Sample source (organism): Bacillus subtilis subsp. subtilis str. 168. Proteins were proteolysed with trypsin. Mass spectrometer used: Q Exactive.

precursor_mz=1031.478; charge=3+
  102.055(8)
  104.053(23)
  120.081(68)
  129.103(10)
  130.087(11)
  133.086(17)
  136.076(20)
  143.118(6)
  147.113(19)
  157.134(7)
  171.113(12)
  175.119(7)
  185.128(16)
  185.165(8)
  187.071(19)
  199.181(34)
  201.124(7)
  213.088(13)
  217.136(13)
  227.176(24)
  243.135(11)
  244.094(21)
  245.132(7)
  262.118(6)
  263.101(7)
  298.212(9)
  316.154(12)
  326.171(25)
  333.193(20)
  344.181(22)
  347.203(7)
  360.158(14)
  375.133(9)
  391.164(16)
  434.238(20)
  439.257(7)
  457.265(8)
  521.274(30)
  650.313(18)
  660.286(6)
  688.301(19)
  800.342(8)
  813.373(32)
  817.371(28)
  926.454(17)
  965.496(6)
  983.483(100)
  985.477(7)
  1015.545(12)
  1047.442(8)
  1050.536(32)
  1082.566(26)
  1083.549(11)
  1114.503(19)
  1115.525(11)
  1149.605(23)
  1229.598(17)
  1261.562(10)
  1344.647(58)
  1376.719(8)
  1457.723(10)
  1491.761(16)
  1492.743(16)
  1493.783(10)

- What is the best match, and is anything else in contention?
  ALLENM(+15.99)EPAEFGGEMIDFVGLYESTWK - 99%

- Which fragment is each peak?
  y1 +K 147.113; y2 +W 333.193; y3 +T 434.238; y4 +S 521.274; y5 +E 650.313; y6 +Y 813.373; y7 +L 926.454; y8 +G 983.483; y9 +V 1082.566; y10 +F 1229.598; y11 +D 1344.647; y12 +I 1457.723; b2 +AL 185.128; b3 +L 298.212; b7 817.371; b9 +PA 985.477; b10 +E 1114.503; b11 +F 1261.562; y1-H2O 129.103; y1-NH3 130.087; b7-NH3 800.342; a2 157.134; internal-GL-CO 143.118; internal-GL 171.113; internal-GE 187.071; internal-LL-CO 199.181; internal-MI-CO 217.136; internal-LL 227.176; internal-LE 243.135; internal-EN 244.094; internal-MI 245.132; internal-FGG 262.118; internal-DF 263.101; internal-MID 360.158; internal-GGEM 375.133; internal-EFGG 391.164; E immonium 102.055; M immonium 104.053; F immonium 120.081; Y immonium 136.076

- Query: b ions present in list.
  b2, b3, b7, b9, b10 and b11.